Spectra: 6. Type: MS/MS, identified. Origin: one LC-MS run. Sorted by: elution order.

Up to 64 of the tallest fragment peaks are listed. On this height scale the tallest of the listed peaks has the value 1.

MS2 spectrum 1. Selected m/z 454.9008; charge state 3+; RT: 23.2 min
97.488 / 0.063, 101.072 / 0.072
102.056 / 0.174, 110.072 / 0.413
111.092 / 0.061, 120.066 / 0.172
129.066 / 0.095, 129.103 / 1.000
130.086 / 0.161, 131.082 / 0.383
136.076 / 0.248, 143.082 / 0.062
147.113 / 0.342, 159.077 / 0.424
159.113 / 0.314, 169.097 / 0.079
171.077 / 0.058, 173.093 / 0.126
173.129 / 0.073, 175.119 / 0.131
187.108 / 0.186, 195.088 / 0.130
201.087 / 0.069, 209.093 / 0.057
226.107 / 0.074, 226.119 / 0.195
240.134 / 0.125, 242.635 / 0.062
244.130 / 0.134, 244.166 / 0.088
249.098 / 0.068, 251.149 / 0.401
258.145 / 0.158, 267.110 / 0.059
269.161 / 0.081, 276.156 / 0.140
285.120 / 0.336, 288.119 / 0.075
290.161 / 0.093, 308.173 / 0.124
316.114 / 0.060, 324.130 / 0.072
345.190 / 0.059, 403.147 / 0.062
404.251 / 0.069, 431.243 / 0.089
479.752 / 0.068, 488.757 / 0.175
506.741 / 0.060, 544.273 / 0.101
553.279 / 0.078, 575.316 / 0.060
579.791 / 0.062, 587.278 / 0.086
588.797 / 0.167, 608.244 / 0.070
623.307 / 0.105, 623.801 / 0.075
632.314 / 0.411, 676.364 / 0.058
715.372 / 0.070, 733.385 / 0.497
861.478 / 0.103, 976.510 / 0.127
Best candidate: VSAEDKGTGNKEK - firm
Formula: C55H95N17O23
Error: +1.4 ppm
Explained peaks:
97.488 / 0.063 = none, 101.072 / 0.072 = none
102.056 / 0.174 = imm E, 110.072 / 0.413 = none
111.092 / 0.061 = none, 120.066 / 0.172 = none
129.066 / 0.095 = none, 129.103 / 1.000 = y1-H2O+
130.086 / 0.161 = y1-NH3+, 131.082 / 0.383 = none
136.076 / 0.248 = none, 143.082 / 0.062 = none
147.113 / 0.342 = y1+, 159.077 / 0.424 = none
159.113 / 0.314 = a2+, 169.097 / 0.079 = b2-H2O+
171.077 / 0.058 = none, 173.093 / 0.126 = none
173.129 / 0.073 = none, 175.119 / 0.131 = none
187.108 / 0.186 = b2+, 195.088 / 0.130 = none
201.087 / 0.069 = none, 209.093 / 0.057 = none
226.107 / 0.074 = none, 226.119 / 0.195 = none
240.134 / 0.125 = b3-H2O+, 242.635 / 0.062 = none
244.130 / 0.134 = none, 244.166 / 0.088 = none
249.098 / 0.068 = none, 251.149 / 0.401 = none
258.145 / 0.158 = b3+, 267.110 / 0.059 = none
269.161 / 0.081 = none, 276.156 / 0.140 = y2+
285.120 / 0.336 = none, 288.119 / 0.075 = SAE internal
290.161 / 0.093 = none, 308.173 / 0.124 = none
316.114 / 0.060 = AED internal, 324.130 / 0.072 = none
345.190 / 0.059 = none, 403.147 / 0.062 = SAED internal
404.251 / 0.069 = y3+, 431.243 / 0.089 = y8++
479.752 / 0.068 = y9-H2O++, 488.757 / 0.175 = y9++
506.741 / 0.060 = none, 544.273 / 0.101 = b11++
553.279 / 0.078 = y10++, 575.316 / 0.060 = y5+
579.791 / 0.062 = y11-H2O++, 587.278 / 0.086 = none
588.797 / 0.167 = y11++, 608.244 / 0.070 = none
623.307 / 0.105 = y12-H2O++, 623.801 / 0.075 = y12-NH3++
632.314 / 0.411 = y12++, 676.364 / 0.058 = y6+
715.372 / 0.070 = y7-H2O+, 733.385 / 0.497 = y7+
861.478 / 0.103 = y8+, 976.510 / 0.127 = y9+

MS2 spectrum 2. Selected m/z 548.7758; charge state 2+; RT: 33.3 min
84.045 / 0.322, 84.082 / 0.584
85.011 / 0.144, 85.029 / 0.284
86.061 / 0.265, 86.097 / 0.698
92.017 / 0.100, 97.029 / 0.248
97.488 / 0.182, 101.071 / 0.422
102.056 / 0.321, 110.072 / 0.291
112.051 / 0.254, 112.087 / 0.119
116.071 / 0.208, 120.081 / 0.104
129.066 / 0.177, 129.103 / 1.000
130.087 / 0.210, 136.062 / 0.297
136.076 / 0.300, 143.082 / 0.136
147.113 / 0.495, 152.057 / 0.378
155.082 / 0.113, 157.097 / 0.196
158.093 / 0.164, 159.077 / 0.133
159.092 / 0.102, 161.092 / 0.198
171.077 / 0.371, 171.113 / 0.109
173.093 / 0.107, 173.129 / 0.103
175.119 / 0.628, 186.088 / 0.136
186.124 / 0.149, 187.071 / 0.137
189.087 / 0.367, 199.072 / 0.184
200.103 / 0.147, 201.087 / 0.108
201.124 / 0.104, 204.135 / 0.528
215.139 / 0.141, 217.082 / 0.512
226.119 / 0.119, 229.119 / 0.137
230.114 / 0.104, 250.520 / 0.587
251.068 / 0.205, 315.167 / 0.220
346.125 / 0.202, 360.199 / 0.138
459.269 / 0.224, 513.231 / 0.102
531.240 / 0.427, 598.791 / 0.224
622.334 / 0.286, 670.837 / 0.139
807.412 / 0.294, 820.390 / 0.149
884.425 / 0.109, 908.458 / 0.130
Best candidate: TSTGQYVANR - firm
Formula: C45H73N15O17
Error: +5.6 ppm
Explained peaks:
84.045 / 0.322 = imm Q-NH3, 84.082 / 0.584 = none
85.011 / 0.144 = none, 85.029 / 0.284 = none
86.061 / 0.265 = none, 86.097 / 0.698 = none
92.017 / 0.100 = none, 97.029 / 0.248 = none
97.488 / 0.182 = none, 101.071 / 0.422 = imm Q
102.056 / 0.321 = none, 110.072 / 0.291 = none
112.051 / 0.254 = none, 112.087 / 0.119 = imm R-NH3
116.071 / 0.208 = none, 120.081 / 0.104 = none
129.066 / 0.177 = none, 129.103 / 1.000 = none
130.087 / 0.210 = none, 136.062 / 0.297 = none
136.076 / 0.300 = imm Y, 143.082 / 0.136 = none
147.113 / 0.495 = none, 152.057 / 0.378 = none
155.082 / 0.113 = none, 157.097 / 0.196 = none
158.093 / 0.164 = y1-NH3+, 159.077 / 0.133 = none
159.092 / 0.102 = none, 161.092 / 0.198 = a2+
171.077 / 0.371 = b2-H2O+, 171.113 / 0.109 = none
173.093 / 0.107 = none, 173.129 / 0.103 = none
175.119 / 0.628 = y1+, 186.088 / 0.136 = none
186.124 / 0.149 = none, 187.071 / 0.137 = none
189.087 / 0.367 = b2+, 199.072 / 0.184 = none
200.103 / 0.147 = none, 201.087 / 0.108 = none
201.124 / 0.104 = none, 204.135 / 0.528 = none
215.139 / 0.141 = none, 217.082 / 0.512 = none
226.119 / 0.119 = none, 229.119 / 0.137 = none
230.114 / 0.104 = none, 250.520 / 0.587 = none
251.068 / 0.205 = none, 315.167 / 0.220 = none
346.125 / 0.202 = none, 360.199 / 0.138 = y3+
459.269 / 0.224 = y4+, 513.231 / 0.102 = none
531.240 / 0.427 = none, 598.791 / 0.224 = none
622.334 / 0.286 = y5+, 670.837 / 0.139 = none
807.412 / 0.294 = y7+, 820.390 / 0.149 = none
884.425 / 0.109 = none, 908.458 / 0.130 = y8+

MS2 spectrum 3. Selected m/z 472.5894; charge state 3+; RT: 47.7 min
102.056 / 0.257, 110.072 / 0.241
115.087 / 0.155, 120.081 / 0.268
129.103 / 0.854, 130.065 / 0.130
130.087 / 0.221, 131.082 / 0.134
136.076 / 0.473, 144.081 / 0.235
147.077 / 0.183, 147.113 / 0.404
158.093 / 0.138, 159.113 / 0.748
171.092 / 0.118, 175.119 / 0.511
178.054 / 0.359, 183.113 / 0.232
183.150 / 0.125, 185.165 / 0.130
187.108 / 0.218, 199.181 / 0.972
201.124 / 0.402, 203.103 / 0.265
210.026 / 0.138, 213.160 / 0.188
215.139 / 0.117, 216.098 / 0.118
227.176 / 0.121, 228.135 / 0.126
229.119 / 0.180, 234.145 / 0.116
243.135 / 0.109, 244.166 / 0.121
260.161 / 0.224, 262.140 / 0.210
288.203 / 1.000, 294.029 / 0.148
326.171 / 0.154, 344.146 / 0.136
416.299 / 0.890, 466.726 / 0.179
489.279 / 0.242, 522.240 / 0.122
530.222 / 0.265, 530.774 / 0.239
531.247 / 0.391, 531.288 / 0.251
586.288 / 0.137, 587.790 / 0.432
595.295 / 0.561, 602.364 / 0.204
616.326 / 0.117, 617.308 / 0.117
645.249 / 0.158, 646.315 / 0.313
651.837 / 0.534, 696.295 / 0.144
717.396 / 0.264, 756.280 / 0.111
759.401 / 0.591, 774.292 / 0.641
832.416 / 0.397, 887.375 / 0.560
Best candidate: IIEEREDDLRK - firm
Formula: C59H102N18O22
Error: +3.4 ppm
Explained peaks:
102.056 / 0.257 = imm E, 110.072 / 0.241 = none
115.087 / 0.155 = none, 120.081 / 0.268 = none
129.103 / 0.854 = y1-H2O+, 130.065 / 0.130 = none
130.087 / 0.221 = y1-NH3+, 131.082 / 0.134 = none
136.076 / 0.473 = none, 144.081 / 0.235 = none
147.077 / 0.183 = none, 147.113 / 0.404 = y1+
158.093 / 0.138 = none, 159.113 / 0.748 = none
171.092 / 0.118 = none, 175.119 / 0.511 = none
178.054 / 0.359 = none, 183.113 / 0.232 = none
183.150 / 0.125 = none, 185.165 / 0.130 = none
187.108 / 0.218 = none, 199.181 / 0.972 = a2+
201.124 / 0.402 = none, 203.103 / 0.265 = none
210.026 / 0.138 = none, 213.160 / 0.188 = none
215.139 / 0.117 = none, 216.098 / 0.118 = none
227.176 / 0.121 = b2+, 228.135 / 0.126 = none
229.119 / 0.180 = none, 234.145 / 0.116 = none
243.135 / 0.109 = none, 244.166 / 0.121 = none
260.161 / 0.224 = none, 262.140 / 0.210 = none
288.203 / 1.000 = none, 294.029 / 0.148 = none
326.171 / 0.154 = none, 344.146 / 0.136 = DDL internal
416.299 / 0.890 = y3+, 466.726 / 0.179 = none
489.279 / 0.242 = none, 522.240 / 0.122 = none
530.222 / 0.265 = ERED internal, 530.774 / 0.239 = y8++
531.247 / 0.391 = none, 531.288 / 0.251 = none
586.288 / 0.137 = y9-H2O++, 587.790 / 0.432 = none
595.295 / 0.561 = y9++, 602.364 / 0.204 = none
616.326 / 0.117 = none, 617.308 / 0.117 = none
645.249 / 0.158 = none, 646.315 / 0.313 = none
651.837 / 0.534 = y10++, 696.295 / 0.144 = none
717.396 / 0.264 = none, 756.280 / 0.111 = none
759.401 / 0.591 = none, 774.292 / 0.641 = none
832.416 / 0.397 = none, 887.375 / 0.560 = none

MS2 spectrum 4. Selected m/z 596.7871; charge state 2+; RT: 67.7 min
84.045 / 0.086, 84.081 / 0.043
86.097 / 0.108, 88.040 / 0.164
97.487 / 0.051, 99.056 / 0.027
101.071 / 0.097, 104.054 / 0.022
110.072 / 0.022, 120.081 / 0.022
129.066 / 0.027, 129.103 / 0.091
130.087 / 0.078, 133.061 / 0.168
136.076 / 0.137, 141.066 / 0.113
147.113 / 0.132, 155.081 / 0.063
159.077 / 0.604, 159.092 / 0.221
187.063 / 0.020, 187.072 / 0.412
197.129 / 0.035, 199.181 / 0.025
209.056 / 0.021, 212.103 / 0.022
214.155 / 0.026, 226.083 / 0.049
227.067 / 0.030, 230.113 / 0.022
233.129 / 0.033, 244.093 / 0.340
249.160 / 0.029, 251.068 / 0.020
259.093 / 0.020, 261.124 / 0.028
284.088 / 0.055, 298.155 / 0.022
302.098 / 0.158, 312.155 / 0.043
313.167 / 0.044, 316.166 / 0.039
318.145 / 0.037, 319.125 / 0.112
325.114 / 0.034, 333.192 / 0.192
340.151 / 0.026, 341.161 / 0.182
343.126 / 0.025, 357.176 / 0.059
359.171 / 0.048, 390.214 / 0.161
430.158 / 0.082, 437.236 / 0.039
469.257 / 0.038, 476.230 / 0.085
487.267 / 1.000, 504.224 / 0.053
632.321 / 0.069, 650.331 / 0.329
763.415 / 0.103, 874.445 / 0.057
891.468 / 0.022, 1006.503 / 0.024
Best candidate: DADQIYPGWK - firm
Formula: C55H77N13O17
Error: +3.0 ppm
Explained peaks:
84.045 / 0.086 = imm Q-NH3, 84.081 / 0.043 = imm K-NH3
86.097 / 0.108 = imm L/I, 88.040 / 0.164 = a1+
97.487 / 0.051 = none, 99.056 / 0.027 = none
101.071 / 0.097 = imm Q, 104.054 / 0.022 = none
110.072 / 0.022 = none, 120.081 / 0.022 = none
129.066 / 0.027 = none, 129.103 / 0.091 = y1-H2O+
130.087 / 0.078 = y1-NH3+, 133.061 / 0.168 = none
136.076 / 0.137 = imm Y, 141.066 / 0.113 = none
147.113 / 0.132 = y1+, 155.081 / 0.063 = PG internal
159.077 / 0.604 = a2+, 159.092 / 0.221 = imm W
187.063 / 0.020 = none, 187.072 / 0.412 = b2+
197.129 / 0.035 = none, 199.181 / 0.025 = none
209.056 / 0.021 = none, 212.103 / 0.022 = none
214.155 / 0.026 = none, 226.083 / 0.049 = none
227.067 / 0.030 = none, 230.113 / 0.022 = none
233.129 / 0.033 = YP-CO internal, 244.093 / 0.340 = DQ internal
249.160 / 0.029 = none, 251.068 / 0.020 = none
259.093 / 0.020 = none, 261.124 / 0.028 = YP internal
284.088 / 0.055 = b3-H2O+, 298.155 / 0.022 = none
302.098 / 0.158 = b3+, 312.155 / 0.043 = none
313.167 / 0.044 = none, 316.166 / 0.039 = y2-NH3+
318.145 / 0.037 = YPG internal, 319.125 / 0.112 = none
325.114 / 0.034 = none, 333.192 / 0.192 = y2+
340.151 / 0.026 = none, 341.161 / 0.182 = PGW internal
343.126 / 0.025 = none, 357.176 / 0.059 = DQI internal
359.171 / 0.048 = none, 390.214 / 0.161 = y3+
430.158 / 0.082 = b4+, 437.236 / 0.039 = none
469.257 / 0.038 = y4-H2O+, 476.230 / 0.085 = none
487.267 / 1.000 = y4+, 504.224 / 0.053 = YPGW internal
632.321 / 0.069 = none, 650.331 / 0.329 = y5+
763.415 / 0.103 = y6+, 874.445 / 0.057 = y7-NH3+
891.468 / 0.022 = y7+, 1006.503 / 0.024 = y8+

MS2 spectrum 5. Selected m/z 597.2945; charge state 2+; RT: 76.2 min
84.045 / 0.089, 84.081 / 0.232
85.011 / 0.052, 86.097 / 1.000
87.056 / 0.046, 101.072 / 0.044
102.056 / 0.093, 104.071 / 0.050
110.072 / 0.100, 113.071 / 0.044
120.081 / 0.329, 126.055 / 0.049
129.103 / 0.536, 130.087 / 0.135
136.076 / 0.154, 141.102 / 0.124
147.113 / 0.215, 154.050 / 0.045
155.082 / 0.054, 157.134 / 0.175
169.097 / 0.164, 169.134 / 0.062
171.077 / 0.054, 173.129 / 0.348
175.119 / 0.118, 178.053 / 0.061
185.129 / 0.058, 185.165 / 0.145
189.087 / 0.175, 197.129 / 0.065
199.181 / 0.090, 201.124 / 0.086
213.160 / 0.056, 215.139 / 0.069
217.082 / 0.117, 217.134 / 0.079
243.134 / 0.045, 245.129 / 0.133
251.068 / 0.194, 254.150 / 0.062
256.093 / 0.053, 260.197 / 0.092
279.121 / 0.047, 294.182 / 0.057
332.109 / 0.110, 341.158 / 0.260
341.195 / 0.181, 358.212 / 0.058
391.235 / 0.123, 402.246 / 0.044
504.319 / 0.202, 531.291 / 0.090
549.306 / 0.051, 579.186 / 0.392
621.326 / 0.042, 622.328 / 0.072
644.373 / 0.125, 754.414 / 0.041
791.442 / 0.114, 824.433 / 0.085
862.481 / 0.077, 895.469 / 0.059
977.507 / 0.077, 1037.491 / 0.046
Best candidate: SEDAFLENLR - firm
Formula: C51H80N14O19
Error: +1.7 ppm
Explained peaks:
84.045 / 0.089 = imm E-H2O, 84.081 / 0.232 = none
85.011 / 0.052 = none, 86.097 / 1.000 = imm L/I
87.056 / 0.046 = imm N, 101.072 / 0.044 = none
102.056 / 0.093 = imm E, 104.071 / 0.050 = none
110.072 / 0.100 = none, 113.071 / 0.044 = none
120.081 / 0.329 = imm F, 126.055 / 0.049 = none
129.103 / 0.536 = none, 130.087 / 0.135 = none
136.076 / 0.154 = none, 141.102 / 0.124 = none
147.113 / 0.215 = none, 154.050 / 0.045 = none
155.082 / 0.054 = none, 157.134 / 0.175 = none
169.097 / 0.164 = none, 169.134 / 0.062 = none
171.077 / 0.054 = none, 173.129 / 0.348 = none
175.119 / 0.118 = y1+, 178.053 / 0.061 = none
185.129 / 0.058 = none, 185.165 / 0.145 = none
189.087 / 0.175 = a2+, 197.129 / 0.065 = none
199.181 / 0.090 = none, 201.124 / 0.086 = none
213.160 / 0.056 = none, 215.139 / 0.069 = none
217.082 / 0.117 = b2+, 217.134 / 0.079 = none
243.134 / 0.045 = none, 245.129 / 0.133 = none
251.068 / 0.194 = none, 254.150 / 0.062 = none
256.093 / 0.053 = none, 260.197 / 0.092 = none
279.121 / 0.047 = none, 294.182 / 0.057 = none
332.109 / 0.110 = b3+, 341.158 / 0.260 = none
341.195 / 0.181 = none, 358.212 / 0.058 = none
391.235 / 0.123 = none, 402.246 / 0.044 = y3+
504.319 / 0.202 = none, 531.291 / 0.090 = y4+
549.306 / 0.051 = none, 579.186 / 0.392 = none
621.326 / 0.042 = none, 622.328 / 0.072 = none
644.373 / 0.125 = y5+, 754.414 / 0.041 = none
791.442 / 0.114 = y6+, 824.433 / 0.085 = none
862.481 / 0.077 = y7+, 895.469 / 0.059 = none
977.507 / 0.077 = y8+, 1037.491 / 0.046 = none

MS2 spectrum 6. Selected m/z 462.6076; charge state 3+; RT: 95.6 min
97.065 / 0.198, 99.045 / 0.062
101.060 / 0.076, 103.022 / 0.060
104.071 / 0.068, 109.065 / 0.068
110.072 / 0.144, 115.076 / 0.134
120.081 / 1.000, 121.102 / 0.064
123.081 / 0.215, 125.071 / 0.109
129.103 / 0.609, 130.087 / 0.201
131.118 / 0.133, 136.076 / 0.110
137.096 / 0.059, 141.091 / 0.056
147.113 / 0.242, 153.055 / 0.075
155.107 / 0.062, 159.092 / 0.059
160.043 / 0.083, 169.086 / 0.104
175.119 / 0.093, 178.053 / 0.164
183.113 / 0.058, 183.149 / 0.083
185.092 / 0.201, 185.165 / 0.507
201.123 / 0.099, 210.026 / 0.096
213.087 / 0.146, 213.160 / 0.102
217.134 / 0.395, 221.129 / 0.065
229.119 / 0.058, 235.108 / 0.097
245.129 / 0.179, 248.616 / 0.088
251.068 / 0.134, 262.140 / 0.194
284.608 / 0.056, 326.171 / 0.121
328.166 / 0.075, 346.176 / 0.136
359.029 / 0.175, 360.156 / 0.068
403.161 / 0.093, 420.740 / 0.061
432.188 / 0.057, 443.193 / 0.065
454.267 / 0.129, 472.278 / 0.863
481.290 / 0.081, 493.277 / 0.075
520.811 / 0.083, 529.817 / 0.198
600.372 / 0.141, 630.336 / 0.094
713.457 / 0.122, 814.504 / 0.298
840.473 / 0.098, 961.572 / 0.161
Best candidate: VLDPFTIKPLDK - firm
Formula: C66H108N14O18
Error: +3.1 ppm
Explained peaks:
97.065 / 0.198 = none, 99.045 / 0.062 = none
101.060 / 0.076 = none, 103.022 / 0.060 = none
104.071 / 0.068 = none, 109.065 / 0.068 = none
110.072 / 0.144 = none, 115.076 / 0.134 = none
120.081 / 1.000 = imm F, 121.102 / 0.064 = none
123.081 / 0.215 = none, 125.071 / 0.109 = none
129.103 / 0.609 = y1-H2O+, 130.087 / 0.201 = y1-NH3+
131.118 / 0.133 = none, 136.076 / 0.110 = none
137.096 / 0.059 = none, 141.091 / 0.056 = none
147.113 / 0.242 = y1+, 153.055 / 0.075 = none
155.107 / 0.062 = none, 159.092 / 0.059 = none
160.043 / 0.083 = none, 169.086 / 0.104 = none
175.119 / 0.093 = none, 178.053 / 0.164 = none
183.113 / 0.058 = none, 183.149 / 0.083 = none
185.092 / 0.201 = DP-CO internal, 185.165 / 0.507 = a2+
201.123 / 0.099 = LD-CO internal, 210.026 / 0.096 = none
213.087 / 0.146 = DP internal, 213.160 / 0.102 = b2+
217.134 / 0.395 = PF-CO internal, 221.129 / 0.065 = none
229.119 / 0.058 = LD internal, 235.108 / 0.097 = none
245.129 / 0.179 = PF internal, 248.616 / 0.088 = none
251.068 / 0.134 = none, 262.140 / 0.194 = y2+
284.608 / 0.056 = none, 326.171 / 0.121 = LDP internal
328.166 / 0.075 = PFT-H2O internal, 346.176 / 0.136 = PFT internal
359.029 / 0.175 = none, 360.156 / 0.068 = DPF internal
403.161 / 0.093 = none, 420.740 / 0.061 = none
432.188 / 0.057 = none, 443.193 / 0.065 = none
454.267 / 0.129 = y4-H2O+, 472.278 / 0.863 = y4+
481.290 / 0.081 = y8++, 493.277 / 0.075 = none
520.811 / 0.083 = y9-H2O++, 529.817 / 0.198 = y9++
600.372 / 0.141 = y5+, 630.336 / 0.094 = none
713.457 / 0.122 = y6+, 814.504 / 0.298 = y7+
840.473 / 0.098 = none, 961.572 / 0.161 = y8+

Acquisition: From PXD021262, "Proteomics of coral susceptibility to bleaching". Experimental condition: organism: Montipora capitata; material: coral tissue and skeletal matrix. Digested with trypsin. Recorded with HCD fragmentation (instrument: Q Exactive).